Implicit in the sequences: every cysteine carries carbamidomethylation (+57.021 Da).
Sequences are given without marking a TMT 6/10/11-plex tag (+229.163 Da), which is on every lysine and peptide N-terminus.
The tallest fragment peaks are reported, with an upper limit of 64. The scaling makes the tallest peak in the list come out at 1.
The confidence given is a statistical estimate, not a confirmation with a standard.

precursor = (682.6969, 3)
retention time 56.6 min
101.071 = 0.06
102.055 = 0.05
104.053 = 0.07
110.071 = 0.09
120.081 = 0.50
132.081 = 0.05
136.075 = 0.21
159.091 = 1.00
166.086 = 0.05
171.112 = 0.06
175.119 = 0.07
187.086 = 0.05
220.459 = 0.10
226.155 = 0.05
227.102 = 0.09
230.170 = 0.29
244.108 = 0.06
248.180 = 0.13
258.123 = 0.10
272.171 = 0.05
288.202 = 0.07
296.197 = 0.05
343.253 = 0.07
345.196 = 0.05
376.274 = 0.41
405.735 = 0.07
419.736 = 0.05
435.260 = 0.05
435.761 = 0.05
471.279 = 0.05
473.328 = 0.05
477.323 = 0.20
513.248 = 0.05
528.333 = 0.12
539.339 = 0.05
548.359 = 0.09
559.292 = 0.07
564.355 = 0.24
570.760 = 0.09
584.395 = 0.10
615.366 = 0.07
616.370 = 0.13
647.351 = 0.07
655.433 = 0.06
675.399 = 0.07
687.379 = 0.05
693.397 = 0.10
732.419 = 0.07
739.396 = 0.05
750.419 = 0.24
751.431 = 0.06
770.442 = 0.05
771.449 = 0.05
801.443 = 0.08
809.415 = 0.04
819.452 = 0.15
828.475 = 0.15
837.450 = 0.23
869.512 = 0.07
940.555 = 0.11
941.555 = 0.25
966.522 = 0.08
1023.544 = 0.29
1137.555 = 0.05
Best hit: IGGAFGSFGWSGESTK
Estimated probability: 0.99
Modified residues: only the fixed ones
Mass error: +3.2 ppm
Explained intensity: 56%
Bond coverage: 13 of 15
Protein's organism: Oceanidesulfovibrio marinus
Annotated peaks:
- imm. E, 102.055
- imm. F, 120.081
- imm. W, 159.091
- tag ion, 230.170
- int GW, 244.108
- b(1), 343.253
- y(1), 376.274
- y(2), 477.323
- b(4), 528.333
- y(3), 564.355
- b(5), 675.399
- y(4), 693.397
- b(6), 732.419
- y(5), 750.419
- b(7)-H2O, 801.443
- b(7), 819.452
- y(6), 837.450
- b(8), 966.522
- b(9), 1023.544

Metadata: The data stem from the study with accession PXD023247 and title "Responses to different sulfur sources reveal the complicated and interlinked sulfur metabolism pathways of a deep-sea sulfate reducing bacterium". Organism: Oceanidesulfovibrio marinus. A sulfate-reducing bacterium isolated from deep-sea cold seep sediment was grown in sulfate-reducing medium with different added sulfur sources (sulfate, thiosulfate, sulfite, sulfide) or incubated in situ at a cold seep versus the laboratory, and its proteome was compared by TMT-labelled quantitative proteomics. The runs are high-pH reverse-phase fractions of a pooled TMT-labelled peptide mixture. The enzyme used for digestion was trypsin. Run on Q Exactive Plus, fragmented with HCD.